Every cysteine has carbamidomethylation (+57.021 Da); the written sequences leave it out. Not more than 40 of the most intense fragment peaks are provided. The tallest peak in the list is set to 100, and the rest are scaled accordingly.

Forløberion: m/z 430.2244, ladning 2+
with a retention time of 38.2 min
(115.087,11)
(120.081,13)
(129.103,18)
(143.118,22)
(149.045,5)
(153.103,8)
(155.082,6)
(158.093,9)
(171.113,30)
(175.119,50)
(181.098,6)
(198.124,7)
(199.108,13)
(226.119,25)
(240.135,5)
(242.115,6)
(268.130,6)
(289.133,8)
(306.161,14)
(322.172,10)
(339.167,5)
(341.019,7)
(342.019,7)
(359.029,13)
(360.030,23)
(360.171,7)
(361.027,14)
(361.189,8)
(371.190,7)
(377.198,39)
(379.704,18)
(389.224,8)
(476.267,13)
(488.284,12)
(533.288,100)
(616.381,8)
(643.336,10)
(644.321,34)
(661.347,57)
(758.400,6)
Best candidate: TPQGVAMR (probable)
PTMs: none
Calculated mass: 858.4382 Da
Matched intensity: 66%
Observed mass: 858.434 Da
What each peak is: 175.119 [y1] | 306.161 [y2] | 377.198 [y3] | 476.267 [y4] | 533.288 [y5] | 661.347 [y6] | 758.400 [y7] | 379.704 [y7 2+] | 199.108 [b2] | 158.093 [y1-NH3] | 289.133 [y2-NH3] | 360.171 [y3-NH3] | 644.321 [y6-NH3] | 371.190 [y7-NH3 2+] | 181.098 [b2-H2O] | 171.113 [a2] | 198.124 [internal-PQ-CO] | 226.119 [internal-PQ]

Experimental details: The biological material was derived from Homo sapiens. These are HCD spectra.